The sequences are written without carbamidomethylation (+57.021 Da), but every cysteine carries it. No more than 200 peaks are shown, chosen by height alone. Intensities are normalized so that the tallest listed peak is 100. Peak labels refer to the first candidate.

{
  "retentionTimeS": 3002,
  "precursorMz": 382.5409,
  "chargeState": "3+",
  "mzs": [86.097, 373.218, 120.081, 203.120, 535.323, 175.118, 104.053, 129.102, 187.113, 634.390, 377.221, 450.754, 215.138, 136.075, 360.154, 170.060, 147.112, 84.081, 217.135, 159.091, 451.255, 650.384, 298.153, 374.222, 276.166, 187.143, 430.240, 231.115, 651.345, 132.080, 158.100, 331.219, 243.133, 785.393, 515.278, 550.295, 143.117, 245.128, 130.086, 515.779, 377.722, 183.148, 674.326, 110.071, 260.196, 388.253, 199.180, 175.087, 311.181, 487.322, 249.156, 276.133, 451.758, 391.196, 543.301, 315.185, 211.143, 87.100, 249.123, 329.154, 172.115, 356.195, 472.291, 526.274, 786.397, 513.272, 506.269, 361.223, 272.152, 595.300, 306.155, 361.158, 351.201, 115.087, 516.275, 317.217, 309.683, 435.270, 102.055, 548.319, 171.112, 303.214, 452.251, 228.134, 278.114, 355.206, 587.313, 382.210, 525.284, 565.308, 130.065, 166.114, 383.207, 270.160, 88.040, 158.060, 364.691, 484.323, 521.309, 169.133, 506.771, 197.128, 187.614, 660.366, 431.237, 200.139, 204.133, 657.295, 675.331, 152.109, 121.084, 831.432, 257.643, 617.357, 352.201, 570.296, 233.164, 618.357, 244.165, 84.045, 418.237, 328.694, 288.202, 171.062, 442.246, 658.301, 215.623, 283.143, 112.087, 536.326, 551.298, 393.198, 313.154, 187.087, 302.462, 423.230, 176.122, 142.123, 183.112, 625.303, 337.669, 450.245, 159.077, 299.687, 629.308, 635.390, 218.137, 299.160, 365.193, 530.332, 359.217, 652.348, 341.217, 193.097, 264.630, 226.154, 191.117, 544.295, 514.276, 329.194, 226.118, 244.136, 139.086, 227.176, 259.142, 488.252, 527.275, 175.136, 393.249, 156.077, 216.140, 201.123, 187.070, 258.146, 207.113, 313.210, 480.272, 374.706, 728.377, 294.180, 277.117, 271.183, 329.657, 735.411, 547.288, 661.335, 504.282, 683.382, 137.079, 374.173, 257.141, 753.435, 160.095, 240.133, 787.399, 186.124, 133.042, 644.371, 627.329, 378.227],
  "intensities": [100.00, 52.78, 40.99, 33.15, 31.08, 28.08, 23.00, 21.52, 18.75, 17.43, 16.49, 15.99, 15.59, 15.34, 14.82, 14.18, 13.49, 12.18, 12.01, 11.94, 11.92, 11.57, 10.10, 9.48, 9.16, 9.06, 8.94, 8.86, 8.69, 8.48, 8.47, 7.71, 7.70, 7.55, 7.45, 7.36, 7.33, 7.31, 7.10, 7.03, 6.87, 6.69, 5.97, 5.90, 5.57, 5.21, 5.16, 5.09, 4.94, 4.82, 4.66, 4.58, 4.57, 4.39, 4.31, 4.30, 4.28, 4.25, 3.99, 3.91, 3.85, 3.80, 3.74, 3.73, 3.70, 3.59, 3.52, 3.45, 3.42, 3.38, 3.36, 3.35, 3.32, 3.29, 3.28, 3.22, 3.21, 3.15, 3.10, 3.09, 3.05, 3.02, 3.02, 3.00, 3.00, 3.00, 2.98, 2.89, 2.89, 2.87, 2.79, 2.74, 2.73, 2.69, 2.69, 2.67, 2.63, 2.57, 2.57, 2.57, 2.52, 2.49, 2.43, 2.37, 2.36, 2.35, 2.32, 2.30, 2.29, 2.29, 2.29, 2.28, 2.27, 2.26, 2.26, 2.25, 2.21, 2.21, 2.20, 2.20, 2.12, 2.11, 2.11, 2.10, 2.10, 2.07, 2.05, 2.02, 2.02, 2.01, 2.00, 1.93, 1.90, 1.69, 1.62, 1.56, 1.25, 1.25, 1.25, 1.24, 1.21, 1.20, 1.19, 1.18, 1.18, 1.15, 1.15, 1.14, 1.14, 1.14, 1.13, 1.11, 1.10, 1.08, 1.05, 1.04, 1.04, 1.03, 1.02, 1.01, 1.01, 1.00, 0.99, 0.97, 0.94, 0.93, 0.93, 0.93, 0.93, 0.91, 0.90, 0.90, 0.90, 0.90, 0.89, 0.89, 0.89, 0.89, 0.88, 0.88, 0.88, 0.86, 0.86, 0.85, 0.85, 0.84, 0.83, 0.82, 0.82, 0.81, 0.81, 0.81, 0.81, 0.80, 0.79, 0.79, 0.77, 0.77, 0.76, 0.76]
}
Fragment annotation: 175.118 (y1), 276.166 (y2), 373.218 (y3), 187.113 (y3(2+)), 472.291 (y4), 587.313 (y5), 831.432 (y7), 480.272 (y8(2+)), 674.326 (b5), 337.669 (b5(2+)), 259.142 (y2-NH3), 355.206 (y3-H2O), 356.195 (y3-NH3), 228.134 (y4-NH3(2+)), 298.153 (b2-NH3), 657.295 (b5-NH3), 329.154 (b5-NH3(2+)), 360.154 (PFD internal), 488.252 (KPFD internal), 84.081 (K-NH3 immonium), 88.040 (D immonium), 112.087 (R-NH3 immonium), 120.081 (F immonium), 159.091 (W immonium), 121.084 (F immonium+i), 160.095 (W immonium+i), 176.122 (y1+i), 187.614 (y3(2+)+i), 299.160 (b2-NH3+i), 329.657 (b5-NH3(2+)+i), 361.158 (PFD internal+i), 374.222 (y3+i), 675.331 (b5+i)
Match: WKPFDVPTR
ID confidence: confident, 99%
Modifications: none | Molecular formula: C55H80N14O13 | Calculated monoisotopic mass: 1144.6029 Da | Error: -1.8 ppm | Explained intensity: 25% | Bond coverage: 7 of 8 | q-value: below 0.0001 | From protein: Homogentisate 1,2-dioxygenase (100120891, A0A7M7G5U3) | Protein's organism: Nasonia vitripennis | Measured neutral mass: 1144.601 Da | Order not fixed by the main ion series: P3-F4
Likely co-fragmented peptide: AGRVEIGLFGK/3 at m/z 382.89, with 147.112 (y1), 204.133 (y2), 351.201 (y3), 521.309 (y5), 634.390 (y6), 683.382 (b7)

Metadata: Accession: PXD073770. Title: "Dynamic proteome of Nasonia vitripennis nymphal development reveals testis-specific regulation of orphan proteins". The specimen is from Nasonia vitripennis. The peptides come from proteins digested with trypsin. The experiment used Q Exactive HF as its mass spectrometer.